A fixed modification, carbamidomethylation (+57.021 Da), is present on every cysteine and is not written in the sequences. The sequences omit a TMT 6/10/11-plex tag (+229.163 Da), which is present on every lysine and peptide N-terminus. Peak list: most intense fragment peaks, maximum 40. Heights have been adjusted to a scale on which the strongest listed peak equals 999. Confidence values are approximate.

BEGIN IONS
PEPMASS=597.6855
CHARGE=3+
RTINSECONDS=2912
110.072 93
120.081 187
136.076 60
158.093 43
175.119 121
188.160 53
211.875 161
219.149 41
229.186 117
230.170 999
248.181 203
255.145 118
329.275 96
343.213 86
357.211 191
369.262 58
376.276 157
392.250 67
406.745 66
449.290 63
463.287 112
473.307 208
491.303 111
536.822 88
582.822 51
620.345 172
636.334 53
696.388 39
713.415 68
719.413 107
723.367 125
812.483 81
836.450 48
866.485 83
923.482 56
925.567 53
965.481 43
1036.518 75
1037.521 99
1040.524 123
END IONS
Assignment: RTPEVIFVEDK
Posterior probability: 99%
Could also be: -
Modified residues: only the fixed ones | Elemental formula: C76[13C]8H137N17[15N]2O23 | Calculated monoisotopic mass: 1790.0344 Da | Precursor error: +0.2 ppm | Intensity explained: 53% | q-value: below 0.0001 | Organism: Synechococcus elongatus | Observed mass: 1790.035 Da | Order taken from the database: R1-E4
Marked peaks: immonium F 120.08 | whole tag 230.17 | b4 2+ 357.21 | y1 376.28 | b5 2+ 406.75 | b6 2+ 463.29 | y2 491.30 | b7 2+ 536.82 | y3 620.35 | b4-NH3 696.39 | b4 713.42 | y4 719.41 | b5 812.48 | y5 866.49 | b6 925.57

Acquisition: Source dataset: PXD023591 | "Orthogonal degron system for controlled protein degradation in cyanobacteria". The sample comes from Synechococcus elongatus PCC 7942 = FACHB-805. The sample: strain: PCC 7942; method: TMT labelling, nanoLC-MS/MS Q Exactive HF-X, HCD DDA; mixed conditions: uninduced, 2 h induced, 4 h induced degron system (3 replicates each). Proteins were subjected to digestion with trypsin.